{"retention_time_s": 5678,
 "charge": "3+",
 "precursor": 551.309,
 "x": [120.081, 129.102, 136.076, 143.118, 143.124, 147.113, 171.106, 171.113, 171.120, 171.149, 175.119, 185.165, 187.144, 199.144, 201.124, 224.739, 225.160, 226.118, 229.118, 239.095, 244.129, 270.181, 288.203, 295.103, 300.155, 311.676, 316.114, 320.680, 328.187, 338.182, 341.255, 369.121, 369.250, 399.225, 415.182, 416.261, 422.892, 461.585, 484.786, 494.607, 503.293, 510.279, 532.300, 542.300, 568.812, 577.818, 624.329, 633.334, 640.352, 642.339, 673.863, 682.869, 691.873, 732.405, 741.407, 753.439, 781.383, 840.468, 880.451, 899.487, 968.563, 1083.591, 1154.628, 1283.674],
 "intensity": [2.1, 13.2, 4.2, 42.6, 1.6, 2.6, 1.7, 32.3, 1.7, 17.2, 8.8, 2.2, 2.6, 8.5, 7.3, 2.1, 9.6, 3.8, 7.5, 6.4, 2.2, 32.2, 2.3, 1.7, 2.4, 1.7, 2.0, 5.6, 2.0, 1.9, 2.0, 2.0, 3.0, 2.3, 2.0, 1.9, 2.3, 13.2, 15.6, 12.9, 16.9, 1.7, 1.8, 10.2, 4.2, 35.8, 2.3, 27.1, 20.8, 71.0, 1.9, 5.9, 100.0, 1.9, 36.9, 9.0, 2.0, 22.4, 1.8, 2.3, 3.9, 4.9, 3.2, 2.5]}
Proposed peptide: GLVVEADKSIHSQLR
How sure: 0.99
Modifications: none | Molecular formula: C71H122N22O23 | Calculated monoisotopic mass: 1650.9053 Da | Matched intensity: 90% | Bond coverage: 14 of 14 | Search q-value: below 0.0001 | Source protein: Dynein heavy chain, cytoplasmic (Dhc64C, P37276) | Organism: Drosophila melanogaster
Interpreted peaks: 175.12 (y1), 288.20 (y2), 416.26 (y3), 503.29 (y4), 640.35 (y5), 320.68 (y5(2+)), 753.44 (y6), 840.47 (y7), 968.56 (y8), 484.79 (y8(2+)), 1083.59 (y9), 542.30 (y9(2+)), 1154.63 (y10), 577.82 (y10(2+)), 1283.67 (y11), 642.34 (y11(2+)), 691.87 (y12(2+)), 461.59 (y12(3+)), 741.41 (y13(2+)), 494.61 (y13(3+)), 532.30 (y14(3+)), 171.11 (b2), 270.18 (b3), 369.25 (b4), 899.49 (b9), 682.87 (b13(2+)), 311.68 (y5-18(2+)), 568.81 (y10-18(2+)), 633.33 (y11-18(2+)), 732.41 (y13-18(2+)), 673.86 (b13-18(2+)), 143.12 (a2), 341.26 (a4), 171.15 (int. VV-28), 199.14 (int. VV), 201.12 (int. SI), 229.12 (int. VE), 244.13 (int. DK), 300.16 (int. VEA), 316.11 (int. EAD), 328.19 (int. VVE), 338.18 (int. SIH), 399.23 (int. VVEA), 415.18 (int. VEAD)

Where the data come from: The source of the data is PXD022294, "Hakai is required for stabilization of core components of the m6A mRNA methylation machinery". Material from Drosophila melanogaster was analysed. Sample conditions: strain: S2R+; material: cells; genotype: control knockdown (lacZ dsRNA). Peptides were produced with trypsin as the protease. Spectra were acquired by HCD fragmentation; the instrument was Q Exactive Plus.